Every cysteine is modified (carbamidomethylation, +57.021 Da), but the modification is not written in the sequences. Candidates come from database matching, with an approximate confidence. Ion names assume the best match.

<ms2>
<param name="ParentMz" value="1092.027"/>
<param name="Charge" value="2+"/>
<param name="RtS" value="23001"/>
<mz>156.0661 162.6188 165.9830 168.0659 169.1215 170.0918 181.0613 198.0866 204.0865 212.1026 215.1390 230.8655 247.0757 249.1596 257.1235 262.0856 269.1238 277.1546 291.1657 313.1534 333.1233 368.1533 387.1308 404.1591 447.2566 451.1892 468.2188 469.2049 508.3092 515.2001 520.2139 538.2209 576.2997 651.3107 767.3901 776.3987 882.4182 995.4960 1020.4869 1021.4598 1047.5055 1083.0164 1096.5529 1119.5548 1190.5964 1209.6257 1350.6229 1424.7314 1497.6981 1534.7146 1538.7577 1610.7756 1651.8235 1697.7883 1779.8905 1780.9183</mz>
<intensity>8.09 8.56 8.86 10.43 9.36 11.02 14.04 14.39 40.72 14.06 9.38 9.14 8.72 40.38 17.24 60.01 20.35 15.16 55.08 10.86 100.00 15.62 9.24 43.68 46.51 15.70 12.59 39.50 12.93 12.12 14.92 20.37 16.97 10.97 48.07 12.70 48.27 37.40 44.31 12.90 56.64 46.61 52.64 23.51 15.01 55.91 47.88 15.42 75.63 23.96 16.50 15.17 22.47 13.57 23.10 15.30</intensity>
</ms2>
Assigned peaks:
mz,ion
291.1657,y3 +SGK
447.2566,y5 +GV
576.2997,y6 +E
1020.4869,y10
1119.5548,y11 +V
1190.5964,y12 +A
1350.6229,y13 +C
1497.6981,y14 +F
1610.7756,y15 +I
257.1235,b3 +QGA
368.1533,b4-NH3
468.2188,b5-H2O
469.2049,b5-NH3
1083.0164,precursor-H2O²⁺
Call: QGAQTSIFCAVDESLEGVSGK, probability 90%
Modifications: only the fixed ones; Calculated mass: 2182.0212 Da; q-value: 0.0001; Source protein: Retinol dehydrogenase 13 (TRIADDRAFT_37121, B3RKK3); Observed mass: 2182.039 Da; Order taken from the database: Q1-A3, Q4-S6, D12-L15, G17-V18, S19-K21

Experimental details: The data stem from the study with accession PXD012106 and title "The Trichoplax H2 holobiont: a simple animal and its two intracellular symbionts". Organism of origin: Trichoplax sp. H2. Experimental condition: material: whole animals. Peptides were generated by digestion with trypsin. The mass spectrometer used was Q Exactive, with HCD as the fragmentation method.